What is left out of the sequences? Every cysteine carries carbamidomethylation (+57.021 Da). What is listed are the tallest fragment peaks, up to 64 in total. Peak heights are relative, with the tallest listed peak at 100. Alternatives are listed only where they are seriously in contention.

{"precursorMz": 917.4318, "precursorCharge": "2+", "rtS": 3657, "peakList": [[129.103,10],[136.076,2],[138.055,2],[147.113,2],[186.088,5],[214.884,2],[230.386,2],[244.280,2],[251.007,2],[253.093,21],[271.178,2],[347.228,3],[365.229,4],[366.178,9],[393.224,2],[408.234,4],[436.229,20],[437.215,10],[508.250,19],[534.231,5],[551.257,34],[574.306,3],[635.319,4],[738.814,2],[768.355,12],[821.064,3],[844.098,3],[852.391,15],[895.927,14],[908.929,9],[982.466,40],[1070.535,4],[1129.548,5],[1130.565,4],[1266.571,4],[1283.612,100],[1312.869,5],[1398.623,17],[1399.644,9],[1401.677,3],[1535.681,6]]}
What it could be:
- [+43.0058]-AALHDPGFPSYCQSLK | secure, 99%
Chemical formula: C81H120N22O25S | Monoisotopic mass: 1832.8516 Da | Protein match: Bromodomain adjacent to zinc finger domain protein 2A (BAZ2A, Q9UIF9) | Location: 906-921
Matched peaks:
- 1283.612: y11
- 982.466: y8
- 551.257: b5
- 253.093: int(HD)
- 436.229: b4
- 1398.623: y12
- 852.391: b8
- 768.355: y13(2+)
- 437.215: int(ALHD)
- 129.103: y1-18
- 366.178: int(LHD)
- 908.929: precursor-17(2+)
- 1535.681: y13
- 186.088: b2
- 1129.548: y9
- 635.319: y5
- 1266.571: y11-17
- 408.234: a4
- 347.228: y3
- 147.113: y1
- 136.076: imm(Y)
- 271.178: a3

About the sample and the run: Species: Homo sapiens. Sample details: strain: U2OS; treatment: hydroxyurea; time: 2 h; extract: His10-SUMO-2 conjugate purification (denaturing). The protease here was trypsin. Peptides were fragmented with HCD.